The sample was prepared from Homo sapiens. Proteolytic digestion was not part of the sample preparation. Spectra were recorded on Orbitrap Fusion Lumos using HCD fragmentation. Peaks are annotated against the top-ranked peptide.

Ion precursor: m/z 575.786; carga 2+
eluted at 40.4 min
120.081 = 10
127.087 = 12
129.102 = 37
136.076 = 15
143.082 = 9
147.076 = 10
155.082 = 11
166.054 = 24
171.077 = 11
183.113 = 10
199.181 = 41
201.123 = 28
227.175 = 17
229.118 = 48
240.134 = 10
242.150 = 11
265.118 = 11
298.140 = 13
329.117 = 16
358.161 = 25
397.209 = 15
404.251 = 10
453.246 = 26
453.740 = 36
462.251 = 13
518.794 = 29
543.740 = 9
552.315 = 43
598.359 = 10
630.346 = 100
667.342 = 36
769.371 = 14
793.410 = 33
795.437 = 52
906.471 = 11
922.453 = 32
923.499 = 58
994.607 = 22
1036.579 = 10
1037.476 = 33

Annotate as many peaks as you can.
mz,ion
404.251,y4+
630.346,y6+ +PE
793.410,y7+ +Y
397.209,y7++
922.453,y8+ +E
1037.476,y9+ +D
229.118,b2+ +LD
358.161,b3+ +E
129.102,y1-H2O+
201.123,a2+
298.140,int. PEA
136.076,immonium Y

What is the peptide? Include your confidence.
LDEYPEAVSK
Conf.: 99%
Alternatives: none in contention

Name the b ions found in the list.
b2 and b3.

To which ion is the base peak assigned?
m/z 630.346 is identified as y6+, representing the last 6 residues (PEAVSK), charge 1+.

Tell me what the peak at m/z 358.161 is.
The signal at m/z 358.161 is annotated b3+: the first 3 residues (LDE), charge 1+.